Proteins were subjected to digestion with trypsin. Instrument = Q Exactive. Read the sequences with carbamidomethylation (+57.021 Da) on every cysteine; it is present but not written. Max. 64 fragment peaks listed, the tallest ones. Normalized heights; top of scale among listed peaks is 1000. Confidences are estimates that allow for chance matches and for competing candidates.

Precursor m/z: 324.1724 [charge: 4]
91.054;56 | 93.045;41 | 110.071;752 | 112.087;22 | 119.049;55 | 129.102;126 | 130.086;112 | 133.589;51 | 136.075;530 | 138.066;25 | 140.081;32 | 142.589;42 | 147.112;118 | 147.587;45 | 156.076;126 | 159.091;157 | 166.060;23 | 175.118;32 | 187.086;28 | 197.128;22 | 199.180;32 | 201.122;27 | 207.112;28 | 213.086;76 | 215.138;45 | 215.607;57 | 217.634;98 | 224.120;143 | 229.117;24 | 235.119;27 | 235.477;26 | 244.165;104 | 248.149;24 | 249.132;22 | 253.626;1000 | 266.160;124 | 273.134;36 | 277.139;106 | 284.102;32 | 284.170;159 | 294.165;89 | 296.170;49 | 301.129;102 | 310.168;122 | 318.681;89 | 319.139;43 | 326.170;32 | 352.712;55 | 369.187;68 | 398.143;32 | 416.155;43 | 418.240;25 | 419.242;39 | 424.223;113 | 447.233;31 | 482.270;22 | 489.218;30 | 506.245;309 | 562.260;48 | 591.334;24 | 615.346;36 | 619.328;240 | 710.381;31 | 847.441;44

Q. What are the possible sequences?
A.
1. HRPDLIDYHK (prob. 99%)

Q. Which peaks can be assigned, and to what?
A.
147.11 y1+
284.17 y2+
142.59 y2++
447.23 y3+
224.12 y3++
562.26 y4+
294.17 b2+
147.59 b2++
506.25 b4+
253.63 b4++
619.33 b5+
310.17 b5++
207.11 b5+++
847.44 b7+
424.22 b7++
129.10 y1-H2O+
130.09 y1-NH3+
266.16 y2-H2O+
215.61 y3-NH3++
277.14 b2-NH3+
489.22 b4-NH3+
591.33 a5+
201.12 int. DL-CO
213.09 int. PD
229.12 int. DL
273.13 int. YH-CO
301.13 int. YH
326.17 int. PDL
369.19 int. RPD
416.16 int. DYH
482.27 int. RPDL
110.07 H immonium
112.09 R-NH3 immonium
136.08 Y immonium

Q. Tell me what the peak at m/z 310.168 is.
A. m/z 310.168: b5++, the first 5 residues (HRPDL), charge 2+.

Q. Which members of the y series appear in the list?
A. y1, y2, y3 and y4.

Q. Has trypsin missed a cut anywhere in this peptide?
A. No.

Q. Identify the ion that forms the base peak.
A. The signal at m/z 253.626 is annotated b4++: the first 4 residues (HRPD), charge 2+.